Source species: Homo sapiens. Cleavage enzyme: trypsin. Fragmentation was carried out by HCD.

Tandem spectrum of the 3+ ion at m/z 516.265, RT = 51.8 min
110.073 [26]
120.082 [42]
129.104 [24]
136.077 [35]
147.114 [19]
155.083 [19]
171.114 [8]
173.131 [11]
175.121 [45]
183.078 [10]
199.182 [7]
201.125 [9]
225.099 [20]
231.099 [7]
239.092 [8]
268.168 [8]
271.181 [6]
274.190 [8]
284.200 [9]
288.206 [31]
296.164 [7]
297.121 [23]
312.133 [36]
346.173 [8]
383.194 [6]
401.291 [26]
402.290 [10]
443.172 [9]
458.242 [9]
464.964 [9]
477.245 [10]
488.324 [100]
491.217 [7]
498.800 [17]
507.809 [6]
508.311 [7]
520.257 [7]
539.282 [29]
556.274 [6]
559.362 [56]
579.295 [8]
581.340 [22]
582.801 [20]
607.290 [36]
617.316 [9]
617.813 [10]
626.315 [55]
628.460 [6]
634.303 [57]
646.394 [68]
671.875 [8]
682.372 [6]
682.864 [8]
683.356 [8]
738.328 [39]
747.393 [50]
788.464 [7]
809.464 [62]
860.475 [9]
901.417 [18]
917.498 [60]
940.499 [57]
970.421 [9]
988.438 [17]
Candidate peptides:
1) [-17.0265]-QALSSHMYSASLLR 99%
Monoisotopic mass: 1545.7610 Da | Matched intensity: 64% | Bonds covered: 12 of 13 | Protein match: Mitotic checkpoint serine/threonine-protein kinase BUB1 (BUB1, O43683) | Residues: 664-677 | Protein's organism: Homo sapiens | Observed mass: 1545.773 Da | Order not fixed by the main ion series: Q1-A2
Peak annotations:
m/z 488.324: y4
m/z 646.394: y6
m/z 809.464: y7
m/z 940.499: y8
m/z 559.362: y5
m/z 626.315: y11 2+
m/z 175.121: y1
m/z 738.328: b7
m/z 312.133: SSH internal
m/z 607.290: b6
m/z 136.077: immonium Y
m/z 288.206: y2
m/z 539.282: y9 2+
m/z 110.073: immonium H
m/z 401.291: y3
m/z 582.801: y10 2+
m/z 225.099: SH internal
m/z 155.083: a2
m/z 988.438: b9
m/z 173.131: LS-CO internal
m/z 617.813: y11-H2O 2+ isotope
m/z 183.078: b2
m/z 443.172: SSHM internal
m/z 201.125: LS internal
m/z 970.421: b9-H2O
m/z 617.316: y11-H2O 2+
m/z 682.864: y12 2+
m/z 268.168: a3
m/z 579.295: a6
m/z 296.164: b3
m/z 271.181: y2-NH3
m/z 383.194: b4